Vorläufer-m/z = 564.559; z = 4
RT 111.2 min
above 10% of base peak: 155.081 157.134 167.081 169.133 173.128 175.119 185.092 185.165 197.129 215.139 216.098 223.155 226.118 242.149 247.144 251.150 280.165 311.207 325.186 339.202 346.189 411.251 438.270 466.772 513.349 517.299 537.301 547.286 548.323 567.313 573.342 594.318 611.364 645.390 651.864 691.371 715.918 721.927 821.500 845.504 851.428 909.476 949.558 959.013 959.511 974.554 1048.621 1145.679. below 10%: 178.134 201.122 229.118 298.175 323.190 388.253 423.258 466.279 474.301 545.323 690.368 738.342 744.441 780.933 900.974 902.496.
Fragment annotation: y3 388.253 | y4 517.299 | y5 645.390 | y7 845.504 | y7++ 423.258 | y8 974.554 | y11++ 651.864 | y12++ 715.918 | y15++ 909.476 | y16++ 959.013 | b2 155.081 | b3 226.118 | b4 339.202 | b5 438.270 | b6 567.313 | y15-NH3++ 900.974 | a4 311.207 | internal GAI 242.149 | y16++ isotope 959.511
Assignment: PGAIVEEEKSQIESIKEQLK
P(correct): 99%
Modified residues: none
Theoretical neutral mass: 2254.2056 Da
Matched intensity: 25%
Bond coverage: 12 of 19
Residues whose order the peaks leave open: P1-G2, S10-I12, S14-I15, Q18-K20

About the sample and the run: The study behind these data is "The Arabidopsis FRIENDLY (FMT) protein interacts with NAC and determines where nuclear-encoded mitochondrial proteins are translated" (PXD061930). Species of origin: Arabidopsis thaliana. Sample details: material: seedlings; time: 8 days growth, 6 h biotin labelling; medium: liquid medium; extract: streptavidin-purified biotinylated proteins, on-bead trypsin digest. Digest: trypsin. The instrument was Q Exactive Plus.